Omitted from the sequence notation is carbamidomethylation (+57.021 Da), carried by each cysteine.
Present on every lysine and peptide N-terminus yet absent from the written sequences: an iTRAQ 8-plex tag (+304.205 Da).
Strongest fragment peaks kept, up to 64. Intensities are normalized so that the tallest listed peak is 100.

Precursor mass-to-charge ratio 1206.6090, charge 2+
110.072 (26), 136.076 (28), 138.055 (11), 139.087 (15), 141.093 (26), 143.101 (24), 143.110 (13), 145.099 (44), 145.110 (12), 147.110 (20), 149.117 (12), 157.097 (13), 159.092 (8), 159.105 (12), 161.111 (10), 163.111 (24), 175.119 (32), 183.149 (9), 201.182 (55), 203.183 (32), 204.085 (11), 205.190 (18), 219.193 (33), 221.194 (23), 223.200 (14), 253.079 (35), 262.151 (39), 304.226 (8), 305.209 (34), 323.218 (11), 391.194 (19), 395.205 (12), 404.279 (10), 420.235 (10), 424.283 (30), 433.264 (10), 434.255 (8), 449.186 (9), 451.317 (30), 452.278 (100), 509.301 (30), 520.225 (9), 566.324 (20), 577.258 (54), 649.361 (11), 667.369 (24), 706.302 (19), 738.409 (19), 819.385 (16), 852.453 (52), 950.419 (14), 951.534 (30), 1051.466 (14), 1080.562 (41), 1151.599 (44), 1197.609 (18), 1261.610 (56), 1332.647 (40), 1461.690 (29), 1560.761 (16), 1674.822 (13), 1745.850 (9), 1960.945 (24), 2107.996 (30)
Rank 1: FGGTANVEAPLTMIEGEESR - 99%
PTMs: only the fixed ones | Theoretical neutral mass: 2411.1945 Da | Precursor error: +3.7 ppm | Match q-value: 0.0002 | Protein: VWFA domain-containing protein (C7M84_015310, A0A423SR26) | Protein's organism: Penaeus vannamei | Residues the ladder does not order: P10-L11, G16-E17
What each peak is: y1+ 175.119, y2+ 262.151, y3+ 391.194, a1+ 424.283, b1+ 452.278, b2+ 509.301, b3+ 566.324, y5+ 577.258, b4-H2O+ 649.361, b4+ 667.369, y6+ 706.302, b5+ 738.409, y7+ 819.385, b6+ 852.453, y8+ 950.419, y9+ 1051.466, b8+ 1080.562, b9+ 1151.599, parent-H2O++ 1197.609, y11+ 1261.610, y12+ 1332.647, y13+ 1461.690, y14+ 1560.761, y16+ 1745.850, y19+ 1960.945

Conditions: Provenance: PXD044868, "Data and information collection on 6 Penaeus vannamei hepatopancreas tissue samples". Source species: Penaeus vannamei. Peptides were produced with trypsin as the protease. Measurements were performed with Q Exactive HF as the instrument.